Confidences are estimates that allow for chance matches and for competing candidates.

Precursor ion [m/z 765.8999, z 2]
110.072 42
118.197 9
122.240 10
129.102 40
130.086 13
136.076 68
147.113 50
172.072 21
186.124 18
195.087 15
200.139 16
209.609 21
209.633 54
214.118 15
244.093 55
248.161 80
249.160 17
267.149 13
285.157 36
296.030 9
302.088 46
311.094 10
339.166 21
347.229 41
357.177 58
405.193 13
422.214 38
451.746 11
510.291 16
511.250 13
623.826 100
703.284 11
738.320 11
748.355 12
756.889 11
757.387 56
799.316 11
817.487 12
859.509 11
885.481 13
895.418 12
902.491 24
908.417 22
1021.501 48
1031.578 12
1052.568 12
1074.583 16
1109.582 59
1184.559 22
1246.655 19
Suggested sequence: NGLHGGSDGILYVTK
Confidence in the match: almost certain, 99%
Chemical formula: C67H107N19O22
Calculated monoisotopic mass: 1529.7838 Da
Precursor mass error: +0.9 ppm
Explained intensity: 63%
Taxon: Liquorilactobacillus hordei
Measured neutral mass: 1529.785 Da
Interpreted peaks: immonium H at 110.072, y1-H2O at 129.102, y1-NH3 at 130.086, immonium Y at 136.076, y1 at 147.113, b2 at 172.072, internal HG at 195.087, y2 at 248.161, b3-H2O at 267.149, b3 at 285.157, y3 at 347.229, b4-NH3 at 405.193, b4 at 422.214, y4 at 510.291, b11²⁺ at 511.250, y12²⁺ at 623.826, b8 at 738.320, p-H2O²⁺ at 756.889, p-NH3²⁺ at 757.387, b10 at 908.417, b11 at 1021.501, y10 at 1052.568, y11 at 1109.582, b12 at 1184.559, y12 at 1246.655

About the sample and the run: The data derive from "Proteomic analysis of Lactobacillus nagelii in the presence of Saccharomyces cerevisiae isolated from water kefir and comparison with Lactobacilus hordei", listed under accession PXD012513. Conditions of this sample: organism: Liquorilactobacillus hordei; strain: TMW 1.1822; material: whole culture cells; treatment: none (single culture); time: 10 hour; medium: water kefir medium. Digest: trypsin. The instrument in this experiment was Q Exactive HF; ions were fragmented by HCD.